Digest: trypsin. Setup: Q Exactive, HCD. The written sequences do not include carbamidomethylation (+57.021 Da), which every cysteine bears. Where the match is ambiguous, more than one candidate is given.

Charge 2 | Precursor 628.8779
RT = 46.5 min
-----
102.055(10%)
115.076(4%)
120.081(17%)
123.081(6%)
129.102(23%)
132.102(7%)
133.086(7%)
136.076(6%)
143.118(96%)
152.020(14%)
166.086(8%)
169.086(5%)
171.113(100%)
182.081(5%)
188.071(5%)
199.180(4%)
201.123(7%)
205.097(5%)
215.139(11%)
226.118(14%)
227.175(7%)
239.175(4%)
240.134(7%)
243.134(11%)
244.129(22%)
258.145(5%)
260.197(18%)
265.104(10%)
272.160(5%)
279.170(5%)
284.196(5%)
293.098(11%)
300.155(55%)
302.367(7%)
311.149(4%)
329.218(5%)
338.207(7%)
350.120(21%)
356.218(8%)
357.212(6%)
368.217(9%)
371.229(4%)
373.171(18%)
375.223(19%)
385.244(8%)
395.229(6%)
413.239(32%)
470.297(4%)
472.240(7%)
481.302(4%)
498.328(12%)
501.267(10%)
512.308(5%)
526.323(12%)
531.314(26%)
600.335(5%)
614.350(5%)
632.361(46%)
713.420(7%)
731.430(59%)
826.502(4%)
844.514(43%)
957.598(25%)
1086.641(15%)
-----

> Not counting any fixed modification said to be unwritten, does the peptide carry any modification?
No.

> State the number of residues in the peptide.
12 residues in total.

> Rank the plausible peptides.
GLELLVTGVDKL (secure)

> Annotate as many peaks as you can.
102.055,E immonium
132.102,y1
143.118,a2
171.113,b2
199.180,internal-LL-CO
201.123,internal-VT
215.139,internal-LE-CO
227.175,internal-LL
240.134,internal-VTG-H2O
243.134,internal-LE
244.129,internal-DK
258.145,internal-VTG
260.197,y2
272.160,a3
300.155,b3
338.207,internal-LEL-H2O
356.218,internal-LEL
357.212,y3-H2O
371.229,internal-LVTG
373.171,internal-TGVD
375.223,y3
385.244,a4
395.229,b4-H2O
413.239,b4
470.297,y9-H2O 2+
498.328,a5
526.323,b5
531.314,y5
614.350,y6-H2O
632.361,y6
713.420,y7-H2O
731.430,y7
826.502,y8-H2O
844.514,y8
957.598,y9
1086.641,y10

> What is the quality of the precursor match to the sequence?
The calculated m/z equals 628.8767; accordingly, the error equals +2.0 ppm.

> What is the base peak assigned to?
m/z 171.113 is identified as b2, representing the first 2 residues (GL), charge 1+.